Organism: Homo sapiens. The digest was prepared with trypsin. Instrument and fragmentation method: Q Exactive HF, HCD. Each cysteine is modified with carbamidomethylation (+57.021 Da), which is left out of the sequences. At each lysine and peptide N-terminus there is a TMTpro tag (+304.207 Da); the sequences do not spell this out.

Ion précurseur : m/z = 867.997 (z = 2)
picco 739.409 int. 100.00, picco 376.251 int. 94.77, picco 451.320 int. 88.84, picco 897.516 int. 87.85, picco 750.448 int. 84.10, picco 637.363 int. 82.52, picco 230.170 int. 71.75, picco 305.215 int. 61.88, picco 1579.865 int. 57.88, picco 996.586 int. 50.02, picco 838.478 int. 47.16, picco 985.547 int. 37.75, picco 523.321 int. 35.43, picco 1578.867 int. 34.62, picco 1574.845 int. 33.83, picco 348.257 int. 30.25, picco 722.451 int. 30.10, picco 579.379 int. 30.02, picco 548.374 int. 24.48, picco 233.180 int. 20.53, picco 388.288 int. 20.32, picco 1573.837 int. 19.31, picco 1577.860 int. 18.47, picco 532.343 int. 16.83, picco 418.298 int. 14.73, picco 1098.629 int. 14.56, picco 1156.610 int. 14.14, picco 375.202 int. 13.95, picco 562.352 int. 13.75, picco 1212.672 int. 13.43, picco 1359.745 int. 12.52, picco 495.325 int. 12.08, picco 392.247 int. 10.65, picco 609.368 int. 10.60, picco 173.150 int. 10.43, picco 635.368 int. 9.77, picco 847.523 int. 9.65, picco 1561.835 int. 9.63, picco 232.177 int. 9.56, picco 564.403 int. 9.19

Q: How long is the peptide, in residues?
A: Length: 9 residues.

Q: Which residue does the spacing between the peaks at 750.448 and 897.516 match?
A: The gap is 147.068, which matches phenylalanine (F), residue mass 147.068.

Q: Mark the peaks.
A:
305.215,cleaved tag
348.257,a1
375.202,int(FNL)
376.251,b1
451.320,y1
495.325,a2
523.321,b2
562.352,y2-17
579.379,y2
609.368,a3
637.363,b3
722.451,a4
739.409,y3
750.448,b4
838.478,y4
897.516,b5
985.547,y5
996.586,b6
1098.629,y6
1156.610,b7
1212.672,y7
1359.745,y8

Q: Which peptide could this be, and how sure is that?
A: AFNLFVCQK
How sure: confident
Runners-up: none